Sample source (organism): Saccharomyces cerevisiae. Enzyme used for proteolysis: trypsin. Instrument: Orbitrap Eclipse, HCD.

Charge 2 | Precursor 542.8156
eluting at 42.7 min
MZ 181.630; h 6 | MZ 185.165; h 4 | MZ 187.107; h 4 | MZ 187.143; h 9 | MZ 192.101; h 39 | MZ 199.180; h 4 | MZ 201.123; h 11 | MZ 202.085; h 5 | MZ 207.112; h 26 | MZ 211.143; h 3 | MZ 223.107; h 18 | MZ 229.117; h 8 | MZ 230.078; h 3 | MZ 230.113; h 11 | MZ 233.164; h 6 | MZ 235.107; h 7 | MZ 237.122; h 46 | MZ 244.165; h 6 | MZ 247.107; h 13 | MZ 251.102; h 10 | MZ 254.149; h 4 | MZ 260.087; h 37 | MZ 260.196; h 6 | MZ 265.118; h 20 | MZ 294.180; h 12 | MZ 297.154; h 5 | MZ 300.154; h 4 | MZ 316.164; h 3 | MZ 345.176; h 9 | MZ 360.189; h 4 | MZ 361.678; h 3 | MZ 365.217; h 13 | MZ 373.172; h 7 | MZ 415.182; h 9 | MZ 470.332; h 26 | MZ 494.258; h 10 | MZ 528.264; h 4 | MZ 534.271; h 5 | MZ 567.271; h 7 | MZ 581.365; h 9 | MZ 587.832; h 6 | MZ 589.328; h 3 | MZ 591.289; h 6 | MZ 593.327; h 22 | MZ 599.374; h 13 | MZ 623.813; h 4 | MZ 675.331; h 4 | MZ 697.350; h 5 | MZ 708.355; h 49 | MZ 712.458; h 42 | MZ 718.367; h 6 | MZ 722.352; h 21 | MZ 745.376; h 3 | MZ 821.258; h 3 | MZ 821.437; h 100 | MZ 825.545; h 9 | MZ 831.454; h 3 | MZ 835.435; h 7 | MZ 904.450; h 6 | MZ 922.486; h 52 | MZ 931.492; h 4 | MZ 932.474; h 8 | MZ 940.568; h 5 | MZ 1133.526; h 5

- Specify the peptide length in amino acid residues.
  The peptide is 10 residues long.

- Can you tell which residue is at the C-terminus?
  Lysine, symbol K.

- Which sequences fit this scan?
  - SGDIIEPLLK - 0.99

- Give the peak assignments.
  260.087	b3
260.196	y2
345.176	a4
373.172	b4
470.332	y4
581.365	y5-H2O
599.374	y5
712.458	y6
825.545	y7
940.568	y8

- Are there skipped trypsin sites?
  It has none.

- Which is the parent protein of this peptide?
  Valine--tRNA ligase, mitochondrial (VAS1, P07806), residues 512 to 521.

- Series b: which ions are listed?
  b3 and b4.

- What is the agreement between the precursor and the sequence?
  The calculated m/z is 542.8161, so the error is -0.9 ppm.